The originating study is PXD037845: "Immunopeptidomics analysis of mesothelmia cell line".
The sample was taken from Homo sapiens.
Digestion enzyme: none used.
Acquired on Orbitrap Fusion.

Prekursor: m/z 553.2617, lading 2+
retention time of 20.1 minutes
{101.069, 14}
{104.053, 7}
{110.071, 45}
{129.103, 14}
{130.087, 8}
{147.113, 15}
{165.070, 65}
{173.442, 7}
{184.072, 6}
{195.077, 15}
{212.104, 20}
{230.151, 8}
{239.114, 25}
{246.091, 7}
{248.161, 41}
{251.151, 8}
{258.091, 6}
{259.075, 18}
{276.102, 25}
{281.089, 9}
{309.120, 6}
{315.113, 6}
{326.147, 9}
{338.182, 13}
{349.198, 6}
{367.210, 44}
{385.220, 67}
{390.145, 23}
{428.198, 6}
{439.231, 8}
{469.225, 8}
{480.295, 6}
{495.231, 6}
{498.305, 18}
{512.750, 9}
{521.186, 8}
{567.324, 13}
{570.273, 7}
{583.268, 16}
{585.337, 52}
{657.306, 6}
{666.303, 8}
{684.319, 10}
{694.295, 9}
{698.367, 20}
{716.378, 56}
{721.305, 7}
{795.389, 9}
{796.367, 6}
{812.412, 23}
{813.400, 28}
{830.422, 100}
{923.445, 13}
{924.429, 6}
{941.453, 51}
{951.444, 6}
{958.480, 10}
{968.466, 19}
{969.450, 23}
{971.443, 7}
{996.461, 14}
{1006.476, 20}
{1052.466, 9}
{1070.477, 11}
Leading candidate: M(+15.99)QNMSIHTK [secure]
PTMs: oxidation on M1
Chemical formula: C44H76N14O15S2
Theoretical neutral mass: 1104.5056 Da
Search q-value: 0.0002
Neutral mass: 1104.509 Da
Order not shown by the fragments: none
Identified fragments: 104.053 (Imm-M), 110.071 (Imm-H), 129.103 (y1-H2O), 130.087 (y1-NH3), 147.113 (y1), 212.104 (b2-CH4SO), 230.151 (y2-H2O), 239.114 (int(HT)), 246.091 (int(NM)), 248.161 (y2), 251.151 (int(IH)), 258.091 (b2-H2O), 259.075 (b2-NH3), 276.102 (b2), 326.147 (b3-CH4SO), 338.182 (int(SIH)), 367.210 (y3-H2O), 385.220 (y3), 390.145 (b3), 439.231 (int(SIHT)), 469.225 (int(MSIH)), 480.295 (y4-H2O), 498.305 (y4), 521.186 (b4), 567.324 (y5-H2O), 585.337 (y5), 657.306 (b6-CH4SO), 698.367 (y6-H2O), 716.378 (y6), 721.305 (b6), 812.412 (y7-H2O), 813.400 (y7-NH3), 830.422 (y7), 941.453 (y8-NH3), 958.480 (y8)